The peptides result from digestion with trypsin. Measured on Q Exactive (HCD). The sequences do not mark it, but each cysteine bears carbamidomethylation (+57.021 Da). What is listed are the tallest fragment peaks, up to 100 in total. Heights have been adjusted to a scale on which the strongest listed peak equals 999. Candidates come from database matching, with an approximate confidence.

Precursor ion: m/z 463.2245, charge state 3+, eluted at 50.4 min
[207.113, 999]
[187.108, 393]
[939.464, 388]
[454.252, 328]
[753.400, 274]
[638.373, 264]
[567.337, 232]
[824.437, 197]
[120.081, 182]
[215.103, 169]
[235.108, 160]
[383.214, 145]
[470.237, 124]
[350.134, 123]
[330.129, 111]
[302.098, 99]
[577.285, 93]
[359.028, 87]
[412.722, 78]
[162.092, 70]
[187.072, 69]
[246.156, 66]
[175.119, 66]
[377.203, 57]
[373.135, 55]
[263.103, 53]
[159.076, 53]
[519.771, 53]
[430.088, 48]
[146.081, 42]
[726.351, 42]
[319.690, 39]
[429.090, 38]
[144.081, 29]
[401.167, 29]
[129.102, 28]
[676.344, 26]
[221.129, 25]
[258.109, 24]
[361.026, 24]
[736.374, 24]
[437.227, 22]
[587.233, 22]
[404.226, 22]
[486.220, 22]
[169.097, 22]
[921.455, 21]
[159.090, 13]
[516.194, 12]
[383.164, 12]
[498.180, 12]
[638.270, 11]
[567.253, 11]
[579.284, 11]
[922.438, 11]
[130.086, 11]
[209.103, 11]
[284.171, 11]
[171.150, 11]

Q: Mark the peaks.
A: imm F = 120.081, internal DA-CO = 159.076, y1 = 175.119, internal DA = 187.072, internal DV-CO = 187.108, a2 = 207.113, internal AH = 209.103, internal DV = 215.103, b2 = 235.108, y2 = 246.156, internal ADA = 258.109, internal FD = 263.103, y5^2+ = 284.171, internal DAD = 302.098, y6^2+ = 319.690, internal DVD = 330.129, b3 = 350.134, internal DADA = 373.135, y7^2+ = 377.203, y3 = 383.214, internal DVDA = 401.167, y8^2+ = 412.722, y4-NH3 = 437.227, y4 = 454.252, y9^2+ = 470.237, y10^2+ = 519.771, y5 = 567.337, y11^2+ = 577.285, y6 = 638.373, y7-NH3 = 736.374, y7 = 753.400, y8 = 824.437, y9-H2O = 921.455, y9-NH3 = 922.438, y9 = 939.464

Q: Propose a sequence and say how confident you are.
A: SFDVDADALAHAR 99%

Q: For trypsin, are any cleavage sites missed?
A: It has none.